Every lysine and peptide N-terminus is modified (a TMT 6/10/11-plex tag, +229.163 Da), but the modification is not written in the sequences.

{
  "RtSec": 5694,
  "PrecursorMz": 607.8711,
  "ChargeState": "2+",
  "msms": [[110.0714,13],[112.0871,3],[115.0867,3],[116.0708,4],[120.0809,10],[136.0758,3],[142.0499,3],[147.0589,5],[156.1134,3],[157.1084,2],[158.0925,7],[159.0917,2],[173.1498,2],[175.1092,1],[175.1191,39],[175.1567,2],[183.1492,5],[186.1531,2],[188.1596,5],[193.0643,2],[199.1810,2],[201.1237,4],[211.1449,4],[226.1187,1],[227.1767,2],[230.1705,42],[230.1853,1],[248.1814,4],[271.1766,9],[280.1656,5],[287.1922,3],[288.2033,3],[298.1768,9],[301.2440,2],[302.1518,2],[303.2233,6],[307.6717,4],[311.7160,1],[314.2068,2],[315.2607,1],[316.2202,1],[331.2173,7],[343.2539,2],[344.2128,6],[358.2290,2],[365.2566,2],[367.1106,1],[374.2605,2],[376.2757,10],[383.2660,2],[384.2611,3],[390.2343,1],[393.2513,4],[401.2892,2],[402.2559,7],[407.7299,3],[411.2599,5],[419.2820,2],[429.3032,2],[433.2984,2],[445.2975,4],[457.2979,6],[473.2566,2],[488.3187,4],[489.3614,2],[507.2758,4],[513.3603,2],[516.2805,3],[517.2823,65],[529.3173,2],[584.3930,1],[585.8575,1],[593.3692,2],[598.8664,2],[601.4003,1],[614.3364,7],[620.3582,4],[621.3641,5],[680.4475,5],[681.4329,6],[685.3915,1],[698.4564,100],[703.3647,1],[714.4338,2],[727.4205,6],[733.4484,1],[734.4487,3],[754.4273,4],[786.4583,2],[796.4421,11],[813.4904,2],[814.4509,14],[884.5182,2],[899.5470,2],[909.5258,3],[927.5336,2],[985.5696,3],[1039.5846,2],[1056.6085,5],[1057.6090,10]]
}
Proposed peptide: TADPLSLLR (99%)
Mods: only the fixed ones | Formula: C51[13C]4H96N13[15N]O16 | Precursor error: +3.6 ppm | Intensity explained: 67% | Protein: Arf-GAP with Rho-GAP domain, ANK repeat and PH domain-containing protein 1 (ARAP1, Q96P48) | Location: 1440-1448 | Organism: Homo sapiens | Peptide ends: one end was not made by the enzyme | Residues the ladder does not order: none
Fragment annotation: 175.1191 y1; 288.2033 y2; 401.2892 y3; 488.3187 y4; 601.4003 y5; 698.4564 y6; 813.4904 y7; 884.5182 y8; 331.2173 b1; 402.2559 b2; 517.2823 b3; 614.3364 b4; 727.4205 b5; 814.4509 b6; 927.5336 b7; 157.1084 y1-H2O; 158.0925 y1-NH3; 271.1766 y2-NH3; 384.2611 y3-NH3; 680.4475 y6-H2O; 681.4329 y6-NH3; 796.4421 b6-H2O; 909.5258 b7-H2O; 303.2233 a1; 374.2605 a2; 786.4583 a6; 598.8664 precursor-H2O++; 183.1492 PL-CO internal; 199.1810 LL-CO internal; 201.1237 LS internal; 211.1449 PL internal; 227.1767 LL internal; 280.1656 PLS-H2O internal; 298.1768 PLS internal; 314.2068 LSL internal; 411.2599 PLSL internal; 112.0871 Imm-R-NH3; 230.1705 tag ion

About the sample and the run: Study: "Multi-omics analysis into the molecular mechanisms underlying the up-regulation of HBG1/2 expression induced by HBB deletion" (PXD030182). Source organism: Homo sapiens. The study asks how homozygous knockout of HBB in the human erythroid progenitor cell line HUDEP2 leads to up-regulation of HBG1/2 (fetal globin). Wild-type and HBB-knockout cells (three biological replicates each) were compared by ATAC-seq, RNA-seq, TMT-labelled proteomics and TiO2-enriched phosphoproteomics. Sample details: strain: HUDEP2; material: cells; mixed conditions: wild type and HBB knockout. Proteolysis: trypsin. The spectra come from LTQ Orbitrap, and fragmentation was by HCD.